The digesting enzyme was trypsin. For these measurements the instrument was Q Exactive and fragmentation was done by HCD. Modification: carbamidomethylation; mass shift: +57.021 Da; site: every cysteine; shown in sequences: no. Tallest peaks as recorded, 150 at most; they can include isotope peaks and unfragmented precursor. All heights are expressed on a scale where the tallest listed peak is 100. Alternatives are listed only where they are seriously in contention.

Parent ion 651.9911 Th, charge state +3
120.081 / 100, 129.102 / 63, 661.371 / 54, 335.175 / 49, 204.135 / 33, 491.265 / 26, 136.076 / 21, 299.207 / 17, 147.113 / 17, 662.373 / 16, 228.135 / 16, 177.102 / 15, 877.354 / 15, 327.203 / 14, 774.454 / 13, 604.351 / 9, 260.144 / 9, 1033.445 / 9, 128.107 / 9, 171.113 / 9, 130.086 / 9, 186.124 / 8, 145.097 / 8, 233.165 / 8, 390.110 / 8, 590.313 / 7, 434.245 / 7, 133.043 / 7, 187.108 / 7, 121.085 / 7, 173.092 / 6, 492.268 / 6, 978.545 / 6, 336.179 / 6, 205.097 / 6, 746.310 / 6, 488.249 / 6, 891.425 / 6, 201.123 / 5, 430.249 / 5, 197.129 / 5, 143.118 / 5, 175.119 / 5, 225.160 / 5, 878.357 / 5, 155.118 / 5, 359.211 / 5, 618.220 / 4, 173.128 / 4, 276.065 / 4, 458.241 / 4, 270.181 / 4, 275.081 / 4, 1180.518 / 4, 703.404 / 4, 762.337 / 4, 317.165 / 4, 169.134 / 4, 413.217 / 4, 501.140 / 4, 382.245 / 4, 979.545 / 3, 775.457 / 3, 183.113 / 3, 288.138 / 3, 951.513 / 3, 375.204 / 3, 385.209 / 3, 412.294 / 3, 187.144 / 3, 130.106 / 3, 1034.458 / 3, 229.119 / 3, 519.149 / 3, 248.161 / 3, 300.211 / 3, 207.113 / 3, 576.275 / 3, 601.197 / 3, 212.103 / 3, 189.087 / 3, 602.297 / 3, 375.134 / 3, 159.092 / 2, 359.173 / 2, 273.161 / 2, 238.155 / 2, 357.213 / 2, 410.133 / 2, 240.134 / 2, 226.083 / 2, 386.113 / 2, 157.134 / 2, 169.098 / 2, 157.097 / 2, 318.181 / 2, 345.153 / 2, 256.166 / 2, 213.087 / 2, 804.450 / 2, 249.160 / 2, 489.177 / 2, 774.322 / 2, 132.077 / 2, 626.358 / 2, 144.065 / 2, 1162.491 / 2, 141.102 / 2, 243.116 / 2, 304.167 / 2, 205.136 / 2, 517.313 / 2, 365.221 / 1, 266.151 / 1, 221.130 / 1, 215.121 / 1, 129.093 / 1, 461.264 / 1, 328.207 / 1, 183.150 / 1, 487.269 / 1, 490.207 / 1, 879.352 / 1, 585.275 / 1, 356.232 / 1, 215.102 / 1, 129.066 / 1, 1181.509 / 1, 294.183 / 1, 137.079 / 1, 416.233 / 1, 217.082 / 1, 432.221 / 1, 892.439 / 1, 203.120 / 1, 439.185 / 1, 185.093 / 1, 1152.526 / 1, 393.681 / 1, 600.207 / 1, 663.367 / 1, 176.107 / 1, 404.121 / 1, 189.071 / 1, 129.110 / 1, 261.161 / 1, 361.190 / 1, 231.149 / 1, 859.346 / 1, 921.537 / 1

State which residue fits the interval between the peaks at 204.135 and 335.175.
Difference 131.040, in line with methionine (M) (residue mass 131.040).

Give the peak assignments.
147.11 y1, 204.14 y2, 335.18 y3, 434.25 y4, 491.27 y5, 604.35 y6, 661.37 y7, 774.45 y8, 461.26 y9++, 978.55 y10, 260.14 b2, 359.21 b3, 488.25 b4, 602.30 b5, 877.35 b7, 439.19 b7++, 1033.45 b9, 1180.52 b10, 129.10 y1-H2O, 130.09 y1-NH3, 186.12 y2-H2O, 187.11 y2-NH3, 317.17 y3-H2O, 416.23 y4-H2O, 243.12 b2-NH3, 585.28 b5-NH3, 859.35 b7-H2O, 1152.53 a10, 143.12 int(IG-CO), 157.10 int(VG), 171.11 int(IG), 177.10 int(GF-CO), 189.07 int(MG), 201.12 int(VE-CO), 205.10 int(GF), 215.10 int(DV), 228.14 int(GLG), 229.12 int(VE), 233.17 int(FI-CO), 261.16 int(FI), 270.18 int(LGV), 275.08 int(NC), 276.07 int(CD), 288.14 int(GVM), 304.17 int(VGF), 318.18 int(GFI), 327.20 int(GLGV), 357.21 int(KVE), 375.13 int(CDV), 375.20 int(GFIG), 386.11 int(ENC-H2O), 390.11 int(NCD), 404.12 int(ENC), 489.18 int(NCDV), 519.15 int(ENCD), 120.08 immonium F, 133.04 immonium C(cam), 121.09 immonium F M+1, 130.11 y1-H2O M+1, 205.14 y2 M+1, 328.21 int(GLGV) M+1, 336.18 y3 M+1, 492.27 y5 M+1, 662.37 y7 M+1, 775.46 y8 M+1, 878.36 b7 M+1, 979.55 y10 M+1

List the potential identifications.
#1 MKVENCDVGFIGLGVMGK (near certain)